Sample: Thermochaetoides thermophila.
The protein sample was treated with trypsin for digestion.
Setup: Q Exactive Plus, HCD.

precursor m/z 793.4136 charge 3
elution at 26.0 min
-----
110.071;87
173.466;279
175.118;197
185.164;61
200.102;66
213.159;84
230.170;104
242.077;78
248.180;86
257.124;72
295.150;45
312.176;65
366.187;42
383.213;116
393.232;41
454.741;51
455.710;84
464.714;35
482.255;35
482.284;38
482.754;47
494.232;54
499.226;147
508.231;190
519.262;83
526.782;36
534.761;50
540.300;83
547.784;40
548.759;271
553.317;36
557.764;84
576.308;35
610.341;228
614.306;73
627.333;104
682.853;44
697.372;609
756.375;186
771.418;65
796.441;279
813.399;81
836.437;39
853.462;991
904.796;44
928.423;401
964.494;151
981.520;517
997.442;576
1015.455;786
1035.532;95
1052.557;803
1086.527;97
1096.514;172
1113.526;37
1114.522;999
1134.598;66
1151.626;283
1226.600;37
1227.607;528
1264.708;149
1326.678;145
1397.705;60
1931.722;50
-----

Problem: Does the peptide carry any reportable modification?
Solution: Yes. To report: a TMT 6/10/11-plex tag on the N-terminus.

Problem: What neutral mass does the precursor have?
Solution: 2377.219 Da. Working: subtract the proton mass 1.00728 from the m/z, then multiply by 3.

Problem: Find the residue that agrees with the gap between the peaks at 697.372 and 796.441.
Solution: Difference 99.069, in line with valine (V) (residue mass 99.068).

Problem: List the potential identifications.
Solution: [+229.1629]-YFSEGDSVLVAQGVSGAVAHR, almost certain, 99%

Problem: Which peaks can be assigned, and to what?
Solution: immonium H at 110.071, y1 at 175.118, internal-VL-CO at 185.164, internal-AQ at 200.102, internal-VL at 213.159, tag ion at 230.170, internal-AQG at 257.124, y2-NH3 at 295.150, y2 at 312.176, y3-NH3 at 366.187, y3 at 383.213, b1 at 393.232, y10-H2O^2+ at 482.255, y4 at 482.284, y10-NH3^2+ at 482.754, y11^2+ at 526.782, b2 at 540.300, y5 at 553.317, y6 at 610.341, b3 at 627.333, y7 at 697.372, b4 at 756.375, y8 at 796.441, b5 at 813.399, y9-NH3 at 836.437, y9 at 853.462, b6 at 928.423, y10-NH3 at 964.494, y10 at 981.520, b7-H2O at 997.442, b7 at 1015.455, y11-NH3 at 1035.532, y11 at 1052.557, a8 at 1086.527, b8-H2O at 1096.514, b8 at 1114.522, y12-NH3 at 1134.598, y12 at 1151.626, b9 at 1227.607, y13 at 1264.708, b10 at 1326.678, b11 at 1397.705

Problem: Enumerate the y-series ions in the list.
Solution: y1, y2, y3, y4, y5, y6, y7, y8, y9, y10, y11, y12 and y13.

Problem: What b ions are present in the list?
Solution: b1, b2, b3, b4, b5, b6, b7, b8, b9, b10 and b11.